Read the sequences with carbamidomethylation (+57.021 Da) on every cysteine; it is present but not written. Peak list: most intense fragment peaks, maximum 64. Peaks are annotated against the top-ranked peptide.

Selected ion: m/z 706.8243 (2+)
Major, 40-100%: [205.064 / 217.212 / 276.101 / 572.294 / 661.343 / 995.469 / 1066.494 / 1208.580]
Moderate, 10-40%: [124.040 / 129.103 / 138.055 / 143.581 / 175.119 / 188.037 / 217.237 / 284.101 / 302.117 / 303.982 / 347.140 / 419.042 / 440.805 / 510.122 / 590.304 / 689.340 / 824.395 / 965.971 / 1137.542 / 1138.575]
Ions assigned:
- 175.12: y1 +R
- 590.30: y4 +W(ox)VN
- 661.34: y5 +A
- 995.47: y8 +GNY
- 1137.54: y10 +AA
- 1208.58: y11 +A
- 205.06: b2 +GM(ox)
- 276.10: b3 +A
- 347.14: b4 +A
- 572.29: y4-H2O
Possible peptides:
1. GM(ox)AAAGNYAW(ox)VNR (confidence 70%)
2. something else (confidence 30%)
Precursor neutral mass: 1411.634 Da

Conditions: Sample origin: Homo sapiens. Digestion protease: trypsin. Spectra from Q Exactive, fragmentation method HCD.